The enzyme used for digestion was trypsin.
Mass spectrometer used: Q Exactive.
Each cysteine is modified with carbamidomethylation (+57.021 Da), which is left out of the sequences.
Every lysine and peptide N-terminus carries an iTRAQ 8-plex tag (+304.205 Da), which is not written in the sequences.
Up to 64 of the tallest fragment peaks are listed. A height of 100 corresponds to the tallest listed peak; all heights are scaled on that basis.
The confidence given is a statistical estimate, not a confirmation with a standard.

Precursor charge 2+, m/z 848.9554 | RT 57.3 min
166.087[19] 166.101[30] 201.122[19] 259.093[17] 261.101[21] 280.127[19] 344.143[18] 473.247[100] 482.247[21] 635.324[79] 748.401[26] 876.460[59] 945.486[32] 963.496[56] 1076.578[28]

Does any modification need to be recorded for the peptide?
No modification to report.

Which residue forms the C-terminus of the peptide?
F, that is, phenylalanine.

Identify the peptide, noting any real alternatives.
  NSELQSLLLDNF | 99%

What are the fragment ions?
166.09 (y1) | 201.12 (internal SL) | 280.13 (y2) | 635.32 (b3) | 748.40 (b4) | 876.46 (b5) | 945.49 (b6-H2O) | 963.50 (b6) | 1076.58 (b7)

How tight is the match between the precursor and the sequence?
m/z calculated: 848.9566. Resulting error: -1.4 ppm.